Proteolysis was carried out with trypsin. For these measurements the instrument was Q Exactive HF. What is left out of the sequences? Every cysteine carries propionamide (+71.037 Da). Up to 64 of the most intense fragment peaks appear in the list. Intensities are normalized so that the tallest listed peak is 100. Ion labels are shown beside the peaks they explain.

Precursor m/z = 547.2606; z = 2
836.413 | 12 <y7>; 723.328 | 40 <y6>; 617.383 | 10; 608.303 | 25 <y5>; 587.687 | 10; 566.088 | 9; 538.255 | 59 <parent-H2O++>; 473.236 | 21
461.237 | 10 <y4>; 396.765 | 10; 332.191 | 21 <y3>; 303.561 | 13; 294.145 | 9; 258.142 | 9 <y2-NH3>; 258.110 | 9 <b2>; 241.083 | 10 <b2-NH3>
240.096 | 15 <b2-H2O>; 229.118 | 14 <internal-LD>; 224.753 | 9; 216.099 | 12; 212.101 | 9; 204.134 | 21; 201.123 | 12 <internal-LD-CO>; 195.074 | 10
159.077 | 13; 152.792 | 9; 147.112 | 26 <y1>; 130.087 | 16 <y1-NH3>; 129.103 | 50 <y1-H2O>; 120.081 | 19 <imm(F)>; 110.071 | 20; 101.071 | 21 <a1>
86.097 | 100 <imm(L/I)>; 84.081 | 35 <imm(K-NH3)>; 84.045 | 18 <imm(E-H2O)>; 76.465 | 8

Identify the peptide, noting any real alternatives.
QELDFEGQK (99%)

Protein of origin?
Phosphatidylcholine transfer protein (PCTP, P02720), residues 121 to 129.